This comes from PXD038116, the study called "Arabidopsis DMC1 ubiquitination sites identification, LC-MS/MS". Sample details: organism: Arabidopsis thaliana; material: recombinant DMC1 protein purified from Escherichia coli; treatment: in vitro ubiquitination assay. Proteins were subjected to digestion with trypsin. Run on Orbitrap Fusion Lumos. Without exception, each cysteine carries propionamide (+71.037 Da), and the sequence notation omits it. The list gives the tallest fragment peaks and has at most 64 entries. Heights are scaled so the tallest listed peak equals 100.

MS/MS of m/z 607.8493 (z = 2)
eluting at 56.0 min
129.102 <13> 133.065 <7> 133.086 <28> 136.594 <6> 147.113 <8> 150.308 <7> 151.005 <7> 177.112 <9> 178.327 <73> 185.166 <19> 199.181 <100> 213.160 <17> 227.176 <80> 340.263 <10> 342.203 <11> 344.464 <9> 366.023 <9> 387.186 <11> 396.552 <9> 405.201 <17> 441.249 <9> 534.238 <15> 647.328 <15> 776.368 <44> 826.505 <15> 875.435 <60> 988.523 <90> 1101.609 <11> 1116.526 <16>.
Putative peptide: LLLVELEEEK (near certain)
Mods: none; Chemical formula: C55H95N11O19; Precursor error: +2.9 ppm; Intensity explained: 72%; Order not shown by the fragments: none
Peak labels: y1-H2O at 129.102 | y1 at 147.113 | int. LV-CO at 185.166 | a2 at 199.181 | int. LV at 213.160 | b2 at 227.176 | b3 at 340.263 | int. LVE at 342.203 | y3-H2O at 387.186 | y3 at 405.201 | y4 at 534.238 | y5 at 647.328 | y6 at 776.368 | y7 at 875.435 | y8 at 988.523 | y9 at 1101.609